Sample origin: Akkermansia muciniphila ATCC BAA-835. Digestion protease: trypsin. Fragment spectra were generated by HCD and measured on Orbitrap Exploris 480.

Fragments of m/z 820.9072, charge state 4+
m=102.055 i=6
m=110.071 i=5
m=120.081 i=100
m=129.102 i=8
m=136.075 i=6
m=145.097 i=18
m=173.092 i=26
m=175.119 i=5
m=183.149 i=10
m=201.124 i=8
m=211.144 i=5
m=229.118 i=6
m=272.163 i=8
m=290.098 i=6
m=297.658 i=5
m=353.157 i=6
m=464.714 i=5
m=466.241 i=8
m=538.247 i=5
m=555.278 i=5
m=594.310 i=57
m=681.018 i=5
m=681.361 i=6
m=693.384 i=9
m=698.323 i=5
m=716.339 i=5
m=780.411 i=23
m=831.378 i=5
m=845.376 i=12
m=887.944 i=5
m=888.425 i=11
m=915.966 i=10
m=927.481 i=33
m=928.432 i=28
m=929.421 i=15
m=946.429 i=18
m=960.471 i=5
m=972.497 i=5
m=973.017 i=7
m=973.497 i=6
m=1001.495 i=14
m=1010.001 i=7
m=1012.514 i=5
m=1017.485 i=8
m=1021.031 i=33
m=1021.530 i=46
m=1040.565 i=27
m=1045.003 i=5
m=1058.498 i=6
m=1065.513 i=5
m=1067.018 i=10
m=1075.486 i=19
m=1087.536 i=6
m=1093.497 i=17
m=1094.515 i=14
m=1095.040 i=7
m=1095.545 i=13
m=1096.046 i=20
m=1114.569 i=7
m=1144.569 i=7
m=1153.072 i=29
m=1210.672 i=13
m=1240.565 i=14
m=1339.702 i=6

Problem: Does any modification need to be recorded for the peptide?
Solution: None to report.

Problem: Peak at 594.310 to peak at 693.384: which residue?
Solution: Difference 99.074, in line with valine (V) (residue mass 99.068).

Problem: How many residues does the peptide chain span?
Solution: 29 residues in total.

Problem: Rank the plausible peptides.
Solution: {"NTHLSYETFFPLGSAEFEGIIFSVPNHAR": "high, 99%"}

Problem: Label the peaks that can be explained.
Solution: y1 = 175.12, y5 = 594.31, y5(2+) = 297.66, y6 = 693.38, y7 = 780.41, y8 = 927.48, y9 = 1040.57, y11 = 1210.67, y12 = 1339.70, y17(2+) = 915.97, y18(2+) = 972.50, y19(2+) = 1021.03, y19(3+) = 681.02, b3 = 353.16, b4 = 466.24, b6 = 716.34, b7 = 845.38, b8 = 946.43, b9 = 1093.50, b10 = 1240.57, y19-NH3(2+) = 1012.51, b6-H2O = 698.32, b8-H2O(2+) = 464.71, b9-H2O = 1075.49, b9-H2O(2+) = 538.25, internal PL-CO = 183.15, internal LS = 201.12, internal PL = 211.14, internal PLGSAE = 555.28, E immonium = 102.06, H immonium = 110.07, F immonium = 120.08, Y immonium = 136.08, y19(2+) M+1 = 1021.53